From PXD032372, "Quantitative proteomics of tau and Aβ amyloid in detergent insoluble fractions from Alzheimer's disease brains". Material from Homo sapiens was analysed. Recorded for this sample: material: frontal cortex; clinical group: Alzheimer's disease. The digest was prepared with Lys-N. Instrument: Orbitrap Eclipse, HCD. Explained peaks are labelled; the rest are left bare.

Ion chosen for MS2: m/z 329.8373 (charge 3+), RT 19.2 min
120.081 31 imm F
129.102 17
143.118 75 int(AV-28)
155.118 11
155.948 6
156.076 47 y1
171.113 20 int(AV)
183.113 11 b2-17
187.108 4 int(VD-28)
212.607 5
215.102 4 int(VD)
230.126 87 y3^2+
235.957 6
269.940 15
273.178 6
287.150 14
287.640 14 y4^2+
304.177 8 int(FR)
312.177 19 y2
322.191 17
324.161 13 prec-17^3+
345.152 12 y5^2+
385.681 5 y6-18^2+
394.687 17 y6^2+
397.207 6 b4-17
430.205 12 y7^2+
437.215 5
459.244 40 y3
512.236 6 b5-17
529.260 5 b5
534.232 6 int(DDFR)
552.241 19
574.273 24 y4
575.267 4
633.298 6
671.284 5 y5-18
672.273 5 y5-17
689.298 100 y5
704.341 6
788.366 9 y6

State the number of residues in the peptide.
Number of residues: 8.

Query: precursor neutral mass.
M = (m/z − 1.00728) × 3 = 986.490 Da.

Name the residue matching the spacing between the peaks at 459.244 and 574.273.
The interval measures 115.029 and matches aspartate (D), residue mass 115.027.

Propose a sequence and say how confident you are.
{"KAVDDFRH": 0.99}

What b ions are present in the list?
b5.